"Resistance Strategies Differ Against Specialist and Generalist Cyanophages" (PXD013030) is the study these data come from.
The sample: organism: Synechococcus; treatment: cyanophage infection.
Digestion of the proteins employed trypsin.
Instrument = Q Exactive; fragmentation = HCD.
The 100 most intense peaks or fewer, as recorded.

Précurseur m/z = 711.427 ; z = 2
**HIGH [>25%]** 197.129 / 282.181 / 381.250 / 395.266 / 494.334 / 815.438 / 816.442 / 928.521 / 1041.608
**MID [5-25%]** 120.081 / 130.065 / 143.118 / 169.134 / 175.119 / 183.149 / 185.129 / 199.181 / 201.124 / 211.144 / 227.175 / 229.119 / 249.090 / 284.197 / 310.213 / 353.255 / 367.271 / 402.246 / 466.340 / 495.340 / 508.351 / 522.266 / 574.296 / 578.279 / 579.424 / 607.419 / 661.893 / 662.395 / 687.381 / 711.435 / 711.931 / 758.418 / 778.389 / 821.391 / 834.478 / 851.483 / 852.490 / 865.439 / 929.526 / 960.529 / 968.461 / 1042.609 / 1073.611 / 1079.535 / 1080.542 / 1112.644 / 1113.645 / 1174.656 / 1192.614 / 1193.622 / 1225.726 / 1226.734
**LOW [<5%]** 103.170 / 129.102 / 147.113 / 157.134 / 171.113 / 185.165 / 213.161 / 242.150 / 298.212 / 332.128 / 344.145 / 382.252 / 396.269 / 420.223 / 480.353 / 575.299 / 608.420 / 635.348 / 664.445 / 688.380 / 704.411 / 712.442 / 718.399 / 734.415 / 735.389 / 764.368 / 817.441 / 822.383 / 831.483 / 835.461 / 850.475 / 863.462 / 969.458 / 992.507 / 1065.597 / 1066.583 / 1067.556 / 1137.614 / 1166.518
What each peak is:
- int IG-28, 143.118
- int LA-28, 157.134
- a2, 169.134
- int IG, 171.113
- y1, 175.119
- int PL-28, 183.149
- int LA, 185.129
- b2, 197.129
- int LI-28, 199.181
- int PL, 211.144
- int LI, 227.175
- int IGA, 242.150
- int PLA, 282.181
- int LIG, 284.197
- int LAL, 298.212
- b3, 310.213
- a4, 353.255
- b4, 381.250
- b4 iso1, 382.252
- int PLAL, 395.266
- int PLAL iso1, 396.269
- y3, 402.246
- a5, 466.340
- b5, 494.334
- b5 iso1, 495.340
- int PLALI, 508.351
- y5, 574.296
- y5 iso1, 575.299
- a6, 579.424
- b6, 607.419
- b6 iso1, 608.420
- y13^2+, 661.893
- y13^2+ iso1, 662.395
- b7, 664.445
- y6, 687.381
- y6 iso1, 688.380
- y7, 758.418
- y8, 815.438
- y8 iso1, 816.442
- y8 iso2, 817.441
- y9, 928.521
- y9 iso1, 929.526
- y10, 1041.608
- y10 iso1, 1042.609
- y11, 1112.644
- y11 iso1, 1113.645
- y12, 1225.726
- y12 iso1, 1226.734
Leading candidate: VPLALIGALGDQVR 0.99
Modifications: none
Formula: C64H112N18O18
Theoretical neutral mass: 1420.8402 Da
Share of listed intensity explained: 70%
Bonds covered: 11 of 13
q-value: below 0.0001
Precursor neutral mass: 1420.839 Da
Order taken from the database: G10-D11, Q12-V13